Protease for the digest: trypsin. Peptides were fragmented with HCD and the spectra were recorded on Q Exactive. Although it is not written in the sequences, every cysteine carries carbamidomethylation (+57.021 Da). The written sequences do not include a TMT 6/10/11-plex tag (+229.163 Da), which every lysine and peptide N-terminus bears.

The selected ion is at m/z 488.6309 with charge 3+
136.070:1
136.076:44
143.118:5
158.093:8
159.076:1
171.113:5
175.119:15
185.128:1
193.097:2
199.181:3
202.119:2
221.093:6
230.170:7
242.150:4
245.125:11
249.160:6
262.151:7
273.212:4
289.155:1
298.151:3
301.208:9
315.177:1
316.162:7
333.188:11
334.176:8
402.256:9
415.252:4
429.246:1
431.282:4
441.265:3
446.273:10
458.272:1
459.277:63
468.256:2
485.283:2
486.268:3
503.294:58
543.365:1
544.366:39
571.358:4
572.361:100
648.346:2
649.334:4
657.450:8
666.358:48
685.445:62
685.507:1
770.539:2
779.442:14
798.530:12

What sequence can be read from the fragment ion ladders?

The precursor has m/z 488.6309 and charge 3+, which gives a neutral mass of 1462.871 Da.

From a start of water plus a proton (19.018), the y ions read from the C-terminal end:
y1 175.119: +156.101 = R
y2 262.151: +87.032 = S
y3 333.188: +71.037 = A
y4 446.273: +113.085 = L/I
y5 503.294: +57.021 = G
y6 666.358: +163.064 = Y
y7 779.442: +113.084 = L/I
The last y ion falls 684.44 short of MH+, which corresponds to a stretch of undetermined residues

Beginning at a proton (1.007), read the b ions from the N-terminus:
b1 301.208: +300.201 = A with the terminal +229.16
b2 402.256: +101.048 = T
b3 459.277: +57.021 = G
b4 572.361: +113.084 = L/I
b5 685.445: +113.084 = L/I
b6 798.530: +113.085 = L/I

The spectrum is assigned to ATGILLYGLASR, calculated mass 1462.871 Da. Note that the steps do not separate L from I.

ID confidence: 0.99
Peak identities: b4+ = 572.361 | b3+ = 459.277 | b5+ = 685.445 | y5+ = 503.294 | y6+ = 666.358 | Imm-Y = 136.076 | a4+ = 544.366 | y1+ = 175.119 | y7+ = 779.442 | b6+ = 798.530 | y3+ = 333.188 | y2-NH3+ = 245.125 | y4+ = 446.273 | b2+ = 402.256 | b1+ = 301.208 | int(LYG) = 334.176 | a5+ = 657.450 | y1-NH3+ = 158.093 | y3-NH3+ = 316.162 | tag ion = 230.170 | y2+ = 262.151 | int(YG) = 221.093 | int(GI) = 171.113 | int(GI-CO) = 143.118 | a3+ = 431.282 | int(GLA) = 242.150 | y6-NH3+ = 649.334 | a1+ = 273.212 | y5-NH3+ = 486.268 | b3-H2O+ = 441.265 | y6-H2O+ = 648.346 | y5-H2O+ = 485.283 | int(YG-CO) = 193.097 | a6+ = 770.539 | y4-NH3+ = 429.246 | y3-H2O+ = 315.177 | int(LA) = 185.128 | int(TG) = 159.076